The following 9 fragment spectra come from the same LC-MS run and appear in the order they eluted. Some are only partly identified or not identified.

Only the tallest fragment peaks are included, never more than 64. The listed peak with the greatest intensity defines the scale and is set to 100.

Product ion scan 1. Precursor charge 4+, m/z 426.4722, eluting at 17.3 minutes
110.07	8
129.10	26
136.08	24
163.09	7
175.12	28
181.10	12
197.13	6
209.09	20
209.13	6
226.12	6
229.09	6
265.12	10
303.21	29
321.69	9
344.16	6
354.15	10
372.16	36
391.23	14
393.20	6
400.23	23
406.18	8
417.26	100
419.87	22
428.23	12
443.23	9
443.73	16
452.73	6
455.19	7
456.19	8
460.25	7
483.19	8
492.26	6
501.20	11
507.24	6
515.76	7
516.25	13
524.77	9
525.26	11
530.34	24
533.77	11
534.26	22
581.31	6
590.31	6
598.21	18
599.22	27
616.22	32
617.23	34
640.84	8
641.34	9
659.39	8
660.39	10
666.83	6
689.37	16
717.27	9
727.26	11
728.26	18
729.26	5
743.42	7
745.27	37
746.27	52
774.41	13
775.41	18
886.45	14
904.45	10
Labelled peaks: 129.10 (y1-H2O); 689.37 (y12++); 391.23 (y3); 525.26 (y9-NH3++); 533.77 (y9++); 641.34 (y11++ isotope); 524.77 (y9-H2O++); 110.07 (imm. H); 640.84 (y11++); 460.25 (y8-H2O++); 743.42 (y6); 581.31 (y10-H2O++); 492.26 (y13+++); 229.09 (b2); 590.31 (y10++)
Best candidate: NNPPTLEGHHSKPFK (confidence 90%)
Mods: none
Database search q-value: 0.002

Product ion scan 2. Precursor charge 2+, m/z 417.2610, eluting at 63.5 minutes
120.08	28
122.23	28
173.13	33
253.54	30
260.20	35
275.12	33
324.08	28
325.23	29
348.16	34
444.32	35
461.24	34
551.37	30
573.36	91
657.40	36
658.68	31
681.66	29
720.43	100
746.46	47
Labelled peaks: 720.43 (y6); 573.36 (y5); 260.20 (y2); 444.32 (y4); 348.16 (int. FEA); 461.24 (b4); 120.08 (imm. F)
Best candidate: LFEALIK (confidence 50%); alternatively IFEALIK (confidence 50%)
I/L variants: identical fragment masses.

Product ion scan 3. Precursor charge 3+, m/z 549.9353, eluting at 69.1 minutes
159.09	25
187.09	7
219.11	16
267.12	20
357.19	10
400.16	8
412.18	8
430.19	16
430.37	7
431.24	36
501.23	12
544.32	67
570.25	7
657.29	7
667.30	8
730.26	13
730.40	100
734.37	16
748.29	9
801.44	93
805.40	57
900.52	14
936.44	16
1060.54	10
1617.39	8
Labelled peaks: 730.40 (y5); 801.44 (y6); 544.32 (y4); 431.24 (y3); 159.09 (imm. W); 430.19 (b5); 501.23 (b6); 1060.54 (y8); 357.19 (y5-NH3++); 748.29 (b8); 412.18 (b5-H2O); 570.25 (b7-H2O)
Best candidate: ASGDVASC[Carbamidomethyl]VAWLQQR (confidence 99%)
Mods: carbamidomethylation on C8
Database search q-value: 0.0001

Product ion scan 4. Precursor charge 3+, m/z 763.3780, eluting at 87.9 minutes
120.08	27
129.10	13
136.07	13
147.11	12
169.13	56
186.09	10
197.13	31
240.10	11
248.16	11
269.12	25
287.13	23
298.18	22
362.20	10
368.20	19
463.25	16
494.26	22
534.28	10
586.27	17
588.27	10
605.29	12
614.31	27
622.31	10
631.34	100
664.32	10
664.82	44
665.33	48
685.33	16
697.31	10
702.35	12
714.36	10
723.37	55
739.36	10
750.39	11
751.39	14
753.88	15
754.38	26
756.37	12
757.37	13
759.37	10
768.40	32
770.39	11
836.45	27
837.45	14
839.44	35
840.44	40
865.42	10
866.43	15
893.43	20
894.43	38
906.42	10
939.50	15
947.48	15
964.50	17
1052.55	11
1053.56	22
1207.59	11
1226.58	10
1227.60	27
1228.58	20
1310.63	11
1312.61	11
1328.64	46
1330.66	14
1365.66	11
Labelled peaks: 723.37 (y6); 836.45 (y7); 120.08 (imm. F); 269.12 (b3-H2O); 287.13 (b3); 494.26 (y4); 964.50 (y8); 947.48 (y8-NH3); 757.37 (precursor-H2O+++); 136.07 (imm. Y); 129.10 (y1-H2O); 147.11 (y1); 605.29 (y5-NH3); 1365.66 (y12); 186.09 (b2); 759.37 (b8-NH3); 622.31 (y5)
Best candidate: ANTVYGLGFGSEQQLTQFAEK (confidence 90%)
Mods: none
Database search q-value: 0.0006

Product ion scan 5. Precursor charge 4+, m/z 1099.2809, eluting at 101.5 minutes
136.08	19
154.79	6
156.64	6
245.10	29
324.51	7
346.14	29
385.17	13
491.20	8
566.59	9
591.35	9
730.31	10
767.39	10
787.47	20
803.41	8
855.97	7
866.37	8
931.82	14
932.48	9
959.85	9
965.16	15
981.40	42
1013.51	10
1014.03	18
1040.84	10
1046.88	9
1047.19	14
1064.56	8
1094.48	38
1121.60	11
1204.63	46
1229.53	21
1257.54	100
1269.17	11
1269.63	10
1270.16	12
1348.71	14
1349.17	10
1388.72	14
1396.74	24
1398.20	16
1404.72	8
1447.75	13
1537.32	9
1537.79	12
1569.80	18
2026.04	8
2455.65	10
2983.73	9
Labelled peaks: 1257.54 (b10); 1204.63 (y22++); 981.40 (b8); 1094.48 (b9); 346.14 (int. PM[Oxidation]T); 245.10 (int. PM[Oxidation]); 1396.74 (y26++); 787.47 (y7); 136.08 (imm. Y); 965.16 (y27+++); 385.17 (int. PGTE); 1269.17 (y23++); 1013.51 (y18++); 591.35 (y5); 2026.04 (y18); 491.20 (b8++); 803.41 (y22+++); 866.37 (b7)
Best candidate: RSDSYQEDIYPM[Oxidation]TPGTEPALTPDEWLGGVNRDPVLMSLK (confidence 90%)
Mods: oxidation on M12
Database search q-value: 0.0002

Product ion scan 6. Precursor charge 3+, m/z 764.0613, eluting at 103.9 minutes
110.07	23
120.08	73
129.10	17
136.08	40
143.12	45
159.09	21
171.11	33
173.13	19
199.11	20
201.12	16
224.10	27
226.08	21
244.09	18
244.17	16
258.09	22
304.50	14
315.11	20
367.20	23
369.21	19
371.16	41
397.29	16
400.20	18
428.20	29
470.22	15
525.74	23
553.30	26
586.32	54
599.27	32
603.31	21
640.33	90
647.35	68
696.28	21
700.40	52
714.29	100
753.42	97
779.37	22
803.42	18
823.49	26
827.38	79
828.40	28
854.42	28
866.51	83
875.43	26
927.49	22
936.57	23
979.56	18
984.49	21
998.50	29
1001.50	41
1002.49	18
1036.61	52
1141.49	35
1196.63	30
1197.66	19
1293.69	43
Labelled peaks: 753.42 (y7); 640.33 (b7); 866.51 (y8); 647.35 (y12++); 1036.61 (y10); 143.12 (a2); 1293.69 (y12); 371.16 (int. PTGD); 136.08 (imm. Y); 171.11 (b2); 599.27 (int. PTGDVE); 1196.63 (y11); 428.20 (int. LPC[Carbamidomethyl]G); 553.30 (y5); 367.20 (y3); 315.11 (int. PC[Carbamidomethyl]G); 369.21 (b4); 129.10 (y1-H2O)
Best candidate: AVPTGDVEDLPC[Carbamidomethyl]GLLLSSVGYK (confidence 90%)
Mods: carbamidomethylation on C12
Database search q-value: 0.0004

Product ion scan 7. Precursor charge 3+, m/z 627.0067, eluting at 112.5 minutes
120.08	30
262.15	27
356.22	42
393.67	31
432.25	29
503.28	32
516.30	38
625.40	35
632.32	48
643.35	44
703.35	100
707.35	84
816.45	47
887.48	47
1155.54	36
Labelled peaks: 707.35 (y6); 643.35 (y6-CH4SO); 356.22 (b3); 1155.54 (y10); 625.40 (b6); 120.08 (imm. F); 432.25 (y4); 262.15 (y2)
Best candidate: ILEVVAVFDSVQM[Oxidation]AVSR (confidence 90%)
Mods: oxidation on M13
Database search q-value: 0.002

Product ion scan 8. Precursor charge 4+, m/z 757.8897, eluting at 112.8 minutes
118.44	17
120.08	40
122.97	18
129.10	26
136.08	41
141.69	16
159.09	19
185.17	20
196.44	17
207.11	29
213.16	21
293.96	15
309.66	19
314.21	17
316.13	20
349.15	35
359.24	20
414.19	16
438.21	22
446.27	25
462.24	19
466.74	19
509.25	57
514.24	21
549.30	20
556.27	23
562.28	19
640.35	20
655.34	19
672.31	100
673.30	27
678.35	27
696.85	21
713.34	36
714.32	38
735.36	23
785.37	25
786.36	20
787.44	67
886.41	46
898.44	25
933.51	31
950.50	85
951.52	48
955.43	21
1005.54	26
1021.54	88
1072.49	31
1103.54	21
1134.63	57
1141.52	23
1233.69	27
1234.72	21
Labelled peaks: 672.31 (b7); 1021.54 (y9); 950.50 (y8); 787.44 (y7); 1134.63 (y10); 509.25 (b6); 136.08 (imm. Y); 713.34 (b14++); 349.15 (int. AYN); 1233.69 (y11); 446.27 (y4); 898.44 (b18++); 1141.52 (b11); 438.21 (b5); 955.43 (b9); 213.16 (int. VL); 185.17 (int. VL-CO); 316.13 (int. WE); 359.24 (y3); 159.09 (imm. W); 466.74 (y8-H2O++)
Best candidate: ASHAAAYPWEGVNALDAAVLAYNNLSALR (confidence 90%)
Mods: none
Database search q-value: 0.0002

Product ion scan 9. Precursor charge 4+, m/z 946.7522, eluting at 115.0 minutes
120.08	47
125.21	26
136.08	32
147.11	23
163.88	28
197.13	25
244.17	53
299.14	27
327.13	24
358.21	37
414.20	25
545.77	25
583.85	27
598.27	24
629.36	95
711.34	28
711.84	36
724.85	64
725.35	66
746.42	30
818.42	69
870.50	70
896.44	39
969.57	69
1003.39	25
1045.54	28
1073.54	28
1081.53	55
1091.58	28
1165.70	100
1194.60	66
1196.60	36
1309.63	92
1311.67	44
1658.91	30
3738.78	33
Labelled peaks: 1165.70 (y11); 629.36 (y6); 1309.63 (b12); 870.50 (y8); 969.57 (y9); 1194.60 (b11); 1081.53 (b10); 244.17 (y2); 120.08 (imm. F); 896.44 (b8); 358.21 (y3); 1073.54 (b20-H2O++); 299.14 (int. PNS); 197.13 (int. PV); 327.13 (int. DPN); 147.11 (y1)
Best candidate: KPSPEELDQGIDPNSPLFQAILDNPVVQLGLTNPK (confidence 90%)
Mods: none
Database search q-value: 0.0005

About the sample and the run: Sample species: Rattus norvegicus. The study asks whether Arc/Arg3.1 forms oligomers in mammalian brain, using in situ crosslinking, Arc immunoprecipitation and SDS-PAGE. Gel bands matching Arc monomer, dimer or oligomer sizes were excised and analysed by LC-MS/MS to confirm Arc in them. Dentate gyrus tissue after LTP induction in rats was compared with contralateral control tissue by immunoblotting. DSG-crosslinked tissue lysates immunoprecipitated (anti-Arc antibody or nanobody), SDS-PAGE, Coomassie-stained bands excised, in-gel trypsin digest; nanoLC C18 with Exploris 480, FAIMS (CV -45/-65 V), DDA. The proteins underwent trypsin digestion. Measured on Orbitrap Exploris 480 (HCD).